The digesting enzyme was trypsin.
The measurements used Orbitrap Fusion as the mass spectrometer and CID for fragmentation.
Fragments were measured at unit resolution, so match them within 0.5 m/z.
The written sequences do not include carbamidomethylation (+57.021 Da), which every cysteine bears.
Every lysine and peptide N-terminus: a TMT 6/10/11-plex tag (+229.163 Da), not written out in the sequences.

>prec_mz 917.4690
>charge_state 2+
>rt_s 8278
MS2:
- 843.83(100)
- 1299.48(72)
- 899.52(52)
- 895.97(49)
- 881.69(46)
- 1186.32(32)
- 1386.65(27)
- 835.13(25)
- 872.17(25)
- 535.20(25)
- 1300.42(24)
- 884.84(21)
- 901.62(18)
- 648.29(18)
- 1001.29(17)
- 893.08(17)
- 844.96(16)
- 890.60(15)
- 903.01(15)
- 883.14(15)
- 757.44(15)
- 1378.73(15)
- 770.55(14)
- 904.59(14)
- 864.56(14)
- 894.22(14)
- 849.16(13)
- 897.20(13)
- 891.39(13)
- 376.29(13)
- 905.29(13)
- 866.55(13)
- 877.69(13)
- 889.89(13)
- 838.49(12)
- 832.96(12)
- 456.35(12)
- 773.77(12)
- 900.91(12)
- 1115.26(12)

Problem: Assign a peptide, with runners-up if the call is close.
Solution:
#1 LISLTDENALSGNEE [99%]

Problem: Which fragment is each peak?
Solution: 535.20: y5 | 648.29: y6 | 1378.73: y13 | 456.35: b2 | 757.44: b5 | 1001.29: b7 | 1186.32: b9 | 1299.48: b10 | 1386.65: b11 | 1300.42: b10 13C

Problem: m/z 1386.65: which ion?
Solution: Peak at m/z 1386.65, assigned b11: the first 11 residues (LISLTDENALS), charge 1+.

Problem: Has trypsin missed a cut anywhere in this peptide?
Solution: Count: 0.

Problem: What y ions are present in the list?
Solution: y5, y6 and y13.

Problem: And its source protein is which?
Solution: Endoplasmin (HSP90B1, P14625), residues 117 to 131.